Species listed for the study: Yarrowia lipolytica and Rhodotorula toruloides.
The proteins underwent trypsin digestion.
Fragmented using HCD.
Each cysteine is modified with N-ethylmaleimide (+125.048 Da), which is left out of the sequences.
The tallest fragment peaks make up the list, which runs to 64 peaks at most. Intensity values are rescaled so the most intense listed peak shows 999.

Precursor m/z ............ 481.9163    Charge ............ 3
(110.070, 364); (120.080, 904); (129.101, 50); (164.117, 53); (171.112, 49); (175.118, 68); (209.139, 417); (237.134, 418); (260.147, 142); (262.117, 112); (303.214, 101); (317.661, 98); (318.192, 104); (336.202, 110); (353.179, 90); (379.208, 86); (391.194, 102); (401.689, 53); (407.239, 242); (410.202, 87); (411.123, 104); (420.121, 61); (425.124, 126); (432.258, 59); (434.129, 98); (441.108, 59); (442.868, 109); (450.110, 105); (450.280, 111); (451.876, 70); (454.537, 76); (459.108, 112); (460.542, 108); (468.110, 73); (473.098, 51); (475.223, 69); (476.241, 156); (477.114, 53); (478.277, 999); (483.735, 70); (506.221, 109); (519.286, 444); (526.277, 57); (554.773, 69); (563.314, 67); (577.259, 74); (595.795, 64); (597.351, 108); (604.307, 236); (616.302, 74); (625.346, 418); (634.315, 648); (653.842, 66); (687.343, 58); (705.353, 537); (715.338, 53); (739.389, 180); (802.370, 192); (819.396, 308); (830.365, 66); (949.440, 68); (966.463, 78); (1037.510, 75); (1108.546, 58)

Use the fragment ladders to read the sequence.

The precursor sits at m/z 481.9163 with charge 3+, so the neutral mass is 1442.727 Da.

y ladder, read from the C-terminal end, beginning with water plus a proton (19.018):
y2 303.214: +284.196 = a gap consistent with K + R
y3 432.258: +129.044 = E
y4 519.286: +87.028 = S
y5 634.315: +115.029 = D
y6 705.353: +71.038 = A
y7 819.396: +114.043 = N
y8 966.463: +147.067 = F
y9 1037.510: +71.047 = A
y10 1108.546: +71.036 = A
Intact peptide (MH+) less the final y ion: 335.19 = a gap, left open

b ions: N-terminus first, starting mass one proton (1.007):
b2 237.134: +236.127 = a gap consistent with H + V
b3 336.202: +99.068 = V
b4 407.239: +71.037 = A
b5 478.277: +71.038 = A
b6 625.346: +147.069 = F
b7 739.389: +114.043 = N

The steps fix {236.127}VAAFNADSE{284.196}, where a mass stands for residues that they leave open.

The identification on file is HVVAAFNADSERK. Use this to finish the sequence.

236.127: HV, 236.127 by calculation
284.196: RK, 284.196 by calculation
Peptide mass: 1442.727 Da (calculated).

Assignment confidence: very high
Identified fragments: y2 at 303.21, y3 at 432.26, y4 at 519.29, y4^2 at 260.15, y5 at 634.32, y5^2 at 317.66, y6 at 705.35, y6^2 at 353.18, y7 at 819.40, y7^2 at 410.20, y8 at 966.46, y8^2 at 483.74, y9 at 1037.51, y10 at 1108.55, y10^2 at 554.77, y11^2 at 604.31, y12^2 at 653.84, b2 at 237.13, b3 at 336.20, b4 at 407.24, b5 at 478.28, b6 at 625.35, b7 at 739.39, y1-H2O at 129.10, y5-H2O at 616.30, y6-H2O at 687.34, y7-NH3 at 802.37, y7-NH3^2 at 401.69, y8-NH3 at 949.44, y8-NH3^2 at 475.22, y11-NH3^2 at 595.80, b3-H2O at 318.19, a2 at 209.14, a5 at 450.28, a6 at 597.35, precursor-NH3^3 at 476.24, int(VA) at 171.11, int(FN) at 262.12, imm(H) at 110.07, imm(F) at 120.08